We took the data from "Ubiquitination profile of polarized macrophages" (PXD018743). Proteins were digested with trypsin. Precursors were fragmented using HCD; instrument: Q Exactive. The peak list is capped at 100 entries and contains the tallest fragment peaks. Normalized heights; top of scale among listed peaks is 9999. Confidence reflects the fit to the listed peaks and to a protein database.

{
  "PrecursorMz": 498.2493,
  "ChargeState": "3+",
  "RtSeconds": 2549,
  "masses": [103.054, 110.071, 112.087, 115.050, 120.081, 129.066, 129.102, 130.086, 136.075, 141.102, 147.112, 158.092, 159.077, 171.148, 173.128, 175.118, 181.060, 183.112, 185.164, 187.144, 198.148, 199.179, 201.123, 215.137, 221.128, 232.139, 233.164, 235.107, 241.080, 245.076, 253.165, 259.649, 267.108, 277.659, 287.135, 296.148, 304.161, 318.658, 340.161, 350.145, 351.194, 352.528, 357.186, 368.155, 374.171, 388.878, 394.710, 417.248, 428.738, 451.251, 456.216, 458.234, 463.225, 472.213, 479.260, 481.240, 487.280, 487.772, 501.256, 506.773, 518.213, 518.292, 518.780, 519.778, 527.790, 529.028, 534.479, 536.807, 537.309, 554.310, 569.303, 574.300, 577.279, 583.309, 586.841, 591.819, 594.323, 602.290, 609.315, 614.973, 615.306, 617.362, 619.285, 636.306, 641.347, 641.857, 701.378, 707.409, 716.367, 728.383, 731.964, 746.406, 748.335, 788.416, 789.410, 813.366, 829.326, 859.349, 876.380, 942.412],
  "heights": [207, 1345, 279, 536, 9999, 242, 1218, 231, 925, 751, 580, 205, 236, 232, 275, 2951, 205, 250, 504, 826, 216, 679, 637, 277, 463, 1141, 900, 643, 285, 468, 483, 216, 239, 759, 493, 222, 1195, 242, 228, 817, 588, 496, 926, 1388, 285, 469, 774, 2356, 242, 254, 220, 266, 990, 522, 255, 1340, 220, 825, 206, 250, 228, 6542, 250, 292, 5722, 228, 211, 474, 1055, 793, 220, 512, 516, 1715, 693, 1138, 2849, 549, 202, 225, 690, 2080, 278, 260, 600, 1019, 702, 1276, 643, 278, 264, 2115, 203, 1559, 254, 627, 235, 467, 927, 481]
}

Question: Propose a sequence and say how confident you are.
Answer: {"NK[+114.0429]DFQEVTLER": 0.99}

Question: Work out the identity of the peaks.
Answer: 175.118 y1, 304.161 y2, 417.248 y3, 518.292 y4, 259.649 y4^2, 617.362 y5, 746.406 y6, 357.186 b2, 472.213 b3, 619.285 b4, 374.171 b5^2, 876.380 b6, 158.092 y1-NH3, 287.135 y2-NH3, 728.383 y6-H2O, 340.161 b2-NH3, 859.349 b6-NH3, 112.087 immonium R-NH3, 120.081 immonium F

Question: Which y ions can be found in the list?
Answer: y1, y2, y3, y4, y5 and y6.